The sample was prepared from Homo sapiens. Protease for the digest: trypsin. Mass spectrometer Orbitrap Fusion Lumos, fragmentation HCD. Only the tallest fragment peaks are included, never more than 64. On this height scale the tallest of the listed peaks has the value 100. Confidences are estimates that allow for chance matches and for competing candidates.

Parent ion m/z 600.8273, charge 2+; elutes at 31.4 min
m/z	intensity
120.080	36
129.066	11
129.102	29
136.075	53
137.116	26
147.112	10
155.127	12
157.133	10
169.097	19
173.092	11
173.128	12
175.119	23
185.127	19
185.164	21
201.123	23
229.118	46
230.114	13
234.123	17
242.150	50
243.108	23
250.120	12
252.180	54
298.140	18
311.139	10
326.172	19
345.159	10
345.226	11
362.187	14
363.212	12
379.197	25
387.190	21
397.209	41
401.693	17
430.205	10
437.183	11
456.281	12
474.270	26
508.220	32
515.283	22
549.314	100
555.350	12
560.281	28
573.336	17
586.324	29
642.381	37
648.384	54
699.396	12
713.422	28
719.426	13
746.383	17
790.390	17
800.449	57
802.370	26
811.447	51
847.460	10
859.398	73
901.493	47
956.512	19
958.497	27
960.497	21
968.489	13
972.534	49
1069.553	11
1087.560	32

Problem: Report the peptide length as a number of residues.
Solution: Length: 12 residues.

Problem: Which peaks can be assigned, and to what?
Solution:
185.127 y1
201.123 a2
229.118 b2
326.172 y3-NH3
456.281 y4
555.350 y5
642.381 y6
713.422 y7
800.449 y8
901.493 y9
972.534 y10
1069.553 y11-H2O
1087.560 y11

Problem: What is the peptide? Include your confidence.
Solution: IDATSASVLASR(+10), probability 0.99

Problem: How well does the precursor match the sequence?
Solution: From the calculated m/z, 600.8265, an error of +1.3 ppm follows.

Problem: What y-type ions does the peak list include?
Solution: y1, y4, y5, y6, y7, y8, y9, y10 and y11.

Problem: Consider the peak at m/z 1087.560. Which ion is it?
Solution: m/z 1087.560 = y11; the last 11 residues (DATSASVLASR), charge 1+.